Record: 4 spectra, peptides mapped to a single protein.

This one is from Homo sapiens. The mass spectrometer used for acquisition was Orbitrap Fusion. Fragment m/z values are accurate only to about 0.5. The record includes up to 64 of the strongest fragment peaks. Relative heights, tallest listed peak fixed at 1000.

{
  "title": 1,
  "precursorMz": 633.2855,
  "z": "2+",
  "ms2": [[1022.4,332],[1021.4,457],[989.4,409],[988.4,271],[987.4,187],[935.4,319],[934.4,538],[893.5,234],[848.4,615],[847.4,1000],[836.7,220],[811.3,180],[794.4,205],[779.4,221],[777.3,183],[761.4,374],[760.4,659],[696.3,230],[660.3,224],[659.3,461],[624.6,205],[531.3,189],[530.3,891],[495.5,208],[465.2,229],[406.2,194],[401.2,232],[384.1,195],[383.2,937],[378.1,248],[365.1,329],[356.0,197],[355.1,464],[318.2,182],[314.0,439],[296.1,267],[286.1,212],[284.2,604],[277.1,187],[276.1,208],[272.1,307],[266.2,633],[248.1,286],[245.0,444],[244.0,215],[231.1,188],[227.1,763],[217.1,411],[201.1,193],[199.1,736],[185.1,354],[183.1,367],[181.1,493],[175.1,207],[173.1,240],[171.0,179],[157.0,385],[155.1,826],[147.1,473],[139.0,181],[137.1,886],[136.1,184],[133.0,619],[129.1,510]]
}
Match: EDSSSTEFVEK(+8.01)
Confidence in the match: 0.99
Peak identities:
  137.1 y1-H2O
  155.1 y1
  217.1 a2
  227.1 b2-H2O
  245.0 b2
  284.2 y2
  314.0 b3-H2O
  383.2 y3
  384.1 y3 13C
  401.2 b4-H2O
  530.3 y4
  531.3 y4 13C
  659.3 y5
  660.3 y5 13C
  760.4 y6
  761.4 y6 13C
  847.4 y7
  848.4 y7 13C
  934.4 y8
  935.4 y8 13C
  1021.4 y9
  1022.4 y9 13C

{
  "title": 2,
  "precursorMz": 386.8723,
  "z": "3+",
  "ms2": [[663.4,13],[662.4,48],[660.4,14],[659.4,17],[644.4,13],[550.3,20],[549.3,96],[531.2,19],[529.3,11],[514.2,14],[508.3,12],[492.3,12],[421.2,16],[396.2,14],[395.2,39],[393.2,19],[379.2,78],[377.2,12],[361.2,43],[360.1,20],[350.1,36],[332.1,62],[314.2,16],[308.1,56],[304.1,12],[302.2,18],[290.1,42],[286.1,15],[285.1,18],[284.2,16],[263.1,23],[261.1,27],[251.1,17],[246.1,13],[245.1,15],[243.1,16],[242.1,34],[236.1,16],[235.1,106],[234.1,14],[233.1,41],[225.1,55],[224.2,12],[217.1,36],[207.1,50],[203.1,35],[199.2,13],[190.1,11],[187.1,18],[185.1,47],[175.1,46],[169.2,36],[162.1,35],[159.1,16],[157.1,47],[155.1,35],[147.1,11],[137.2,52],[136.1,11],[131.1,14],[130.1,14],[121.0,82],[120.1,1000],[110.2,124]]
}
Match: FSDFLGLHSK(+8.01)
Confidence in the match: 0.99
Peak identities:
  110.2 imm. H
  120.1 imm. F
  137.2 y1-H2O
  155.1 y1
  207.1 a2
  217.1 b2-H2O
  225.1 y2-NH3
  235.1 b2
  242.1 y2
  350.1 b3
  361.2 y3-H2O
  379.2 y3
  549.3 y5
  550.3 y5 13C
  662.4 y6
  663.4 y6 13C

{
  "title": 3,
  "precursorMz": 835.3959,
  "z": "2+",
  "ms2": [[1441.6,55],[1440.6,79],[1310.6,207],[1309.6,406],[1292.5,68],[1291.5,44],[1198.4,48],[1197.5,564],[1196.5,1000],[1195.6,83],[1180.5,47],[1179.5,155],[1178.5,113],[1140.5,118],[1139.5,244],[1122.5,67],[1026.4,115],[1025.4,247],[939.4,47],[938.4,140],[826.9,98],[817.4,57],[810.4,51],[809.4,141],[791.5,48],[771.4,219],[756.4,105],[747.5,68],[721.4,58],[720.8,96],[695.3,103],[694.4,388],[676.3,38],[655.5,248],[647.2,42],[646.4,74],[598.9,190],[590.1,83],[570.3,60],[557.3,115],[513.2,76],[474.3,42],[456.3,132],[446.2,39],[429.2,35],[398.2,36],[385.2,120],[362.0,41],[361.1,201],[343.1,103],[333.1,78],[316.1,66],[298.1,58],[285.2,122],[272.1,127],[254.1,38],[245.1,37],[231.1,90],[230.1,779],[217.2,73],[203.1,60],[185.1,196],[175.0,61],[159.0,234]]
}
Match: SAAMLGNSEDHTALSR(+10.01)
Confidence in the match: 0.99
Peak identities:
  159.0 b2
  185.1 y1
  230.1 b3
  254.1 y2-H2O
  272.1 y2
  333.1 a4
  343.1 b4-H2O
  361.1 b4
  362.0 b4 13C
  385.2 y3
  446.2 a5
  456.3 y4
  474.3 b5
  557.3 y5
  570.3 y10(2+)
  598.9 y11(2+) or b12-H2O(2+)
  646.4 y12-H2O(2+)
  655.5 y12(2+)
  676.3 y6-H2O
  694.4 y6
  695.3 y6 13C
  720.8 y13(2+)
  747.5 y14-H2O(2+)
  756.4 y14(2+)
  791.5 y7-H2O
  809.4 y7
  810.4 y7 13C
  938.4 y8
  939.4 y8 13C
  1025.4 y9
  1026.4 y9 13C
  1122.5 y10-NH3
  1139.5 y10
  1140.5 y10 13C
  1178.5 y11-H2O
  1179.5 y11-NH3
  1180.5 y11-NH3 13C
  1196.5 y11
  1197.5 y11 13C
  1291.5 y12-H2O
  1292.5 y12-NH3
  1309.6 y12
  1310.6 y12 13C
  1440.6 y13
  1441.6 y13 13C

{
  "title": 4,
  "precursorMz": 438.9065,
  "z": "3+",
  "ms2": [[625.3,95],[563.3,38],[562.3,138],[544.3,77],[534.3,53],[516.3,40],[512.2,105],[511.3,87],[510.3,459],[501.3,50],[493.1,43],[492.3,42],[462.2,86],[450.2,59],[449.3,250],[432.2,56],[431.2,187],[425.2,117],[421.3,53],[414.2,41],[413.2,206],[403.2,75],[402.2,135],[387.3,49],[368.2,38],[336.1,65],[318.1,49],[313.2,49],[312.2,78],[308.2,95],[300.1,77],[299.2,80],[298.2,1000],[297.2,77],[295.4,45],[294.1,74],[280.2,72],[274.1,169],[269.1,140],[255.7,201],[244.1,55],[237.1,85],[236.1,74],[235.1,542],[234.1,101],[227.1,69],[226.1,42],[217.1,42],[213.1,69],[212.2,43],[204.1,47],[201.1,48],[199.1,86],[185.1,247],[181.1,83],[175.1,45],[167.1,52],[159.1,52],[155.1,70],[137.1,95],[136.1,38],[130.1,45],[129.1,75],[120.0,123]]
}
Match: HPTLLQDPDLR(+10.01)
Confidence in the match: 0.99
Peak identities:
  167.1 y1-H2O
  185.1 y1
  217.1 b2-H2O
  235.1 b2
  255.7 y4(2+)
  280.2 y2-H2O
  298.2 y2
  308.2 a3
  336.1 b3
  413.2 y3
  414.2 y3 13C
  431.2 b4-H2O
  432.2 b4-H2O 13C
  449.3 b4
  450.2 b4 13C
  492.3 y4-H2O
  510.3 y4
  511.3 y4 13C
  544.3 b5-H2O
  562.3 b5
  563.3 b5 13C
  625.3 y5

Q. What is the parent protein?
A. Sorting nexin-2 (SNX2, O60749).

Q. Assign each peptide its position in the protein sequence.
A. FSDFLGLHSK (184-193), EDSSSTEFVEK (224-234), HPTLLQDPDLR (249-259), SAAMLGNSEDHTALSR (347-362).

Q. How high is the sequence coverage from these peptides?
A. 48 of its 519 residues (9%).